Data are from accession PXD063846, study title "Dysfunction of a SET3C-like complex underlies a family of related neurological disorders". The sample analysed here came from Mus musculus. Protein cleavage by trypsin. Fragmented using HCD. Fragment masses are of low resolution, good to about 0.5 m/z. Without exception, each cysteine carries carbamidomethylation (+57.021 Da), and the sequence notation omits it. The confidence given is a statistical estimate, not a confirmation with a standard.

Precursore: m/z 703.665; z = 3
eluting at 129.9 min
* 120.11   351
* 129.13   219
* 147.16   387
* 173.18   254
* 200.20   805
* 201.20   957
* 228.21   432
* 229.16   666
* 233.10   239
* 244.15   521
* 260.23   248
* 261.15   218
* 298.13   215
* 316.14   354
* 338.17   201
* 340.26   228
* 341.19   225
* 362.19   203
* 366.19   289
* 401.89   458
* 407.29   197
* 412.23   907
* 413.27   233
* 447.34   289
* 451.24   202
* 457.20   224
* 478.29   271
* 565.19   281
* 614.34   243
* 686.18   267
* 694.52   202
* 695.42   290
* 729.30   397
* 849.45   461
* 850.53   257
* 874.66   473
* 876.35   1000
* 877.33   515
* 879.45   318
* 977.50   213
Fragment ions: F immonium = 120.11 | y1-H2O = 129.13 | y1 = 147.16 | y2 = 244.15 | y3-NH3 = 298.13 | b2 = 338.17 | y4 = 412.23 | y4 iso1 = 413.27 | b7++ = 447.34 | b3 = 451.24 | b4 = 565.19 | y6 = 614.34 | y7 = 729.30 | b14++ = 849.45 | y8 = 876.35 | y8 iso1 = 877.33
Shortlist: {"M[+15.9949]W[+3.9949]INPCAQVIFDSDPAPK": "strong, 90%"}
Formula: C93H141N23O29S2; Theoretical neutral mass: 2107.9707 Da; Matched intensity: 44%; Backbone bonds with an ion: 10 of 17; Stretches of unproven order: M1-W2, P5-A7, Q8-I10, S13-D14, P15-A16